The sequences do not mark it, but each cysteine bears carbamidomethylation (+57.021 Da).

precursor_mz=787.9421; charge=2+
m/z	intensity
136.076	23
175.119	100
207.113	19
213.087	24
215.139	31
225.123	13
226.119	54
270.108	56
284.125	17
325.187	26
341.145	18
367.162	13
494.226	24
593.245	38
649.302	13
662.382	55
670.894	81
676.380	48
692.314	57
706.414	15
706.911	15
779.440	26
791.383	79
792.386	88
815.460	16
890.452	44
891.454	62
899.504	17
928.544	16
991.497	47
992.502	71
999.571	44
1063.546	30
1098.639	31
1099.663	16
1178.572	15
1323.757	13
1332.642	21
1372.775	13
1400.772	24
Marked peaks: 175.119 -> y1 +R, 676.380 -> y6, 670.894 -> y12++, 706.414 -> y13++ +A, 899.504 -> b8, 1400.772 -> b13, 815.460 -> y7-NH3, 928.544 -> y8-NH3, 999.571 -> y9-NH3, 1098.639 -> y10-NH3, 1323.757 -> y12-NH3, 662.382 -> y12-NH3++, 207.113 -> a2, 1372.775 -> a13, 325.187 -> int. PQV, 136.076 -> imm(Y), 706.911 -> y13++ isotope
Proposed peptides:
1. YAPQVALRPGYLAR (confidence 0.90)
Mods: none
Theoretical neutral mass: 1573.8729 Da
Matched intensity: 39%
Bond coverage: 4 of 13
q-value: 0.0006
Protein match: FMN-dependent alpha-hydroxy acid dehydrogenase (FRAAL3579, Q0RJT8)
Position in protein: 186-199
Observed mass: 1573.870 Da
Residues the ladder does not order: P3-R8, P9-A13

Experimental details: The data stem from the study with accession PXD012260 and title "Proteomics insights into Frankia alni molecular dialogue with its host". The sample was sourced from Frankia alni ACN14a. Recorded for this sample: strain: ACN14a. Digestion enzyme: trypsin. MS instrument: Q Exactive.